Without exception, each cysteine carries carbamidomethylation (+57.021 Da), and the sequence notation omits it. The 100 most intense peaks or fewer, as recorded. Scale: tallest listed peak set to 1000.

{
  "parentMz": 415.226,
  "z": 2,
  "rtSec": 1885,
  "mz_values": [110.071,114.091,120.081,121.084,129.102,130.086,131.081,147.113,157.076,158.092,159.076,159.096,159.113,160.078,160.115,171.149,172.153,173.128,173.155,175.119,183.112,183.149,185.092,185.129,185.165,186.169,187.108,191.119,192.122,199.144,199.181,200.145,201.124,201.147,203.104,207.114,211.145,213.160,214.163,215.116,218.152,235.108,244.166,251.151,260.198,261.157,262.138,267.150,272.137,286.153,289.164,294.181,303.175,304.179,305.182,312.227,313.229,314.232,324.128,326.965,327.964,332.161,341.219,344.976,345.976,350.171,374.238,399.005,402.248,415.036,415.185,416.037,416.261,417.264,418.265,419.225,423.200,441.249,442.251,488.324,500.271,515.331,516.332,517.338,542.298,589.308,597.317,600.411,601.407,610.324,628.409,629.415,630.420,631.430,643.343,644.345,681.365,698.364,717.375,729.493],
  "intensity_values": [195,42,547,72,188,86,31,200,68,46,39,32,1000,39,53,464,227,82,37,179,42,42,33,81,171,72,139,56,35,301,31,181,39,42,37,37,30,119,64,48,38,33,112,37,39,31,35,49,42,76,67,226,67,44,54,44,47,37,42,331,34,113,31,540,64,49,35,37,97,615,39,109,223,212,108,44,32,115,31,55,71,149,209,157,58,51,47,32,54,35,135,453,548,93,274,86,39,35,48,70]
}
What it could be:
  SVTTFFK: almost certain
Chemical formula: C40H60N8O11
Theoretical neutral mass: 828.4382 Da
Bond coverage: 5 of 6
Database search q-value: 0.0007
Neutral mass: 828.437 Da
Order not shown by the fragments: S1-V2
Annotated peaks:
147.11  y1
294.18  y2
441.25  y3
542.30  y4
643.34  y5
187.11  b2
129.10  y1-H2O
130.09  y1-NH3
159.11  a2
332.16  int. TTF-H2O
350.17  int. TTF
120.08  F immonium
121.08  F immonium isotope
160.12  a2 isotope
442.25  y3 isotope
644.35  y5 isotope
Probably mixed in: VVLVLAGR, charge 2, m/z 413.78; its peaks: y1 175.12, b2 199.14, y3 303.18, b3 312.23, y4 416.26, y5 515.33

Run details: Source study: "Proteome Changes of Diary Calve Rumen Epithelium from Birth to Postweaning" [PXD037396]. Source organism: Bos taurus. The sample: strain: Holstein; material: rumen epithelium. Proteins were cut into peptides with trypsin. Instrument used: Q Exactive HF. Fragmentation used: HCD.